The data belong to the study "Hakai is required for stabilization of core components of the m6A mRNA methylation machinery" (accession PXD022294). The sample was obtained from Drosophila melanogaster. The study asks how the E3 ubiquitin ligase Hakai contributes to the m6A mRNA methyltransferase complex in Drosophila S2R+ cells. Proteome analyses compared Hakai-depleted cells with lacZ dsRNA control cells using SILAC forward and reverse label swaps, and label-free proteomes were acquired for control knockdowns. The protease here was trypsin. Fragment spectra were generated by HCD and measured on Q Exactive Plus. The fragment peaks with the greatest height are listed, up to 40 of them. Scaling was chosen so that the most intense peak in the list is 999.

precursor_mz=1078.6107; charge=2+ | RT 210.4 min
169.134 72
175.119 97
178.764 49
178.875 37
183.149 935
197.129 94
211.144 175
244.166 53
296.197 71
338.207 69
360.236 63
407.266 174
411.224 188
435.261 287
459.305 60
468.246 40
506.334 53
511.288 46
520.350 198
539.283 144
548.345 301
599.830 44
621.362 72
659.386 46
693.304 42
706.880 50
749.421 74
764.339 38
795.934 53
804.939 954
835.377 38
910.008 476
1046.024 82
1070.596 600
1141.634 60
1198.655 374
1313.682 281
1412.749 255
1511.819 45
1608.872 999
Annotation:
175.119	y1 +R
360.236	y3 +GK
459.305	y4 +V
659.386	y6 +AE
1070.596	y11
1141.634	y12 +A
1198.655	y13 +G
599.830	y13^2+
1313.682	y14 +D
1412.749	y15 +V
706.880	y15^2+
1511.819	y16 +V
1608.872	y17 +P
804.939	y17^2+
910.008	y19^2+ +PI
338.207	b3 +(-17.03)-QLI
435.261	b4 +P
548.345	b5 +I
795.934	y17-H2O^2+
197.129	a2
407.266	a4
520.350	a5
183.149	internal IP-CO
211.144	internal IP
296.197	internal PVV
411.224	internal PVVD
468.246	internal PVVDG
506.334	internal PIPVV
539.283	internal PVVDGA
621.362	internal PIPVVD
Top hit: (-17.03)-QLIPIPVVDGAPTGGVAEVGKR (very strong)
Modifications: cyclisation to pyroglutamate on the N-terminus; Molecular formula: C97H162N26O29; Calculated mass: 2155.2001 Da; Intensity explained: 93%; Source protein: Zinc finger protein swm (swm, Q9VIV2); Organism: Drosophila melanogaster